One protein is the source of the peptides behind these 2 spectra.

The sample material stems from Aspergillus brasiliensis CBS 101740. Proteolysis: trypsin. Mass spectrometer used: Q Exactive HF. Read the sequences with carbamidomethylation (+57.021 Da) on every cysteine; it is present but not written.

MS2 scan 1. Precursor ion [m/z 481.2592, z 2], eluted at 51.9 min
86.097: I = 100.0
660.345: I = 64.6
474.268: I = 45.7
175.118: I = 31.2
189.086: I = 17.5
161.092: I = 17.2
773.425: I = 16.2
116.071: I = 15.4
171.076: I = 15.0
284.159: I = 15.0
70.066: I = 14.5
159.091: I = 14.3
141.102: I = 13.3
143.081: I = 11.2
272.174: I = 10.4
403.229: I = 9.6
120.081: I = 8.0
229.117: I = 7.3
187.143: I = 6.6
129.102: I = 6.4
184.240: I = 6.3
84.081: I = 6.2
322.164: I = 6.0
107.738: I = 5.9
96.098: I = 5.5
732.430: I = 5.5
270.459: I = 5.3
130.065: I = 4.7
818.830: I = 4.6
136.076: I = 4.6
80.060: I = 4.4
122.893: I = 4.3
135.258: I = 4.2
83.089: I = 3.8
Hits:
1) STLWALDR: 0.99
Peaks accounted for: 175.118: y1, 403.229: y3, 474.268: y4, 660.345: y5, 773.425: y6, 189.086: b2, 322.164: y5-NH3++, 171.076: b2-H2O, 284.159: b3-H2O, 161.092: a2, 229.117: LD internal, 86.097: L/I immonium, 159.091: W immonium

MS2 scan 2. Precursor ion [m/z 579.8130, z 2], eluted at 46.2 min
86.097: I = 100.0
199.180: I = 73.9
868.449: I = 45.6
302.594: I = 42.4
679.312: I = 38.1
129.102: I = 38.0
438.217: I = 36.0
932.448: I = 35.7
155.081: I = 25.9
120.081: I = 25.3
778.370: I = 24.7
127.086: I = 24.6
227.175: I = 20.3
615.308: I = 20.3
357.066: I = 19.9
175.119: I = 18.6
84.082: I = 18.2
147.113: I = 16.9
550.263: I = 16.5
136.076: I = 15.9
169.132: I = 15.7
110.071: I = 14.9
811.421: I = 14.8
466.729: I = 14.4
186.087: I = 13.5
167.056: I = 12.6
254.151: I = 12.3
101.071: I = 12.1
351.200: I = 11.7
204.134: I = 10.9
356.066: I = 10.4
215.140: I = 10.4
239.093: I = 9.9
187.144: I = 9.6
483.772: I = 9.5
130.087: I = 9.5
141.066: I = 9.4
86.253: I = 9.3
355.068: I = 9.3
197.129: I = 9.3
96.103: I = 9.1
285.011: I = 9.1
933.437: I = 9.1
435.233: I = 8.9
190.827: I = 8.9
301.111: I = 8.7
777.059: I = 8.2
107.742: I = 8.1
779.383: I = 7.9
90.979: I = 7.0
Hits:
1) LLGPVEDIM[+15.9949]R: 0.99
Peaks accounted for: 175.119: y1, 435.233: y3, 550.263: y4, 679.312: y5, 778.370: y6, 438.217: y7++, 932.448: y8, 466.729: y8++, 227.175: b2, 615.308: y5-CH4SO, 868.449: y8-CH4SO, 199.180: a2, 254.151: GPV internal, 86.097: L/I immonium

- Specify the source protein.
  cAMP-dependent protein kinase regulatory subunit (ASPBRDRAFT_43348, A0A1L9UJU7).

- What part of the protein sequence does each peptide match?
  STLWALDR (258-265), LLGPVEDIMR (391-400).

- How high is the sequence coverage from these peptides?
  Coverage 4% (18/411 residues).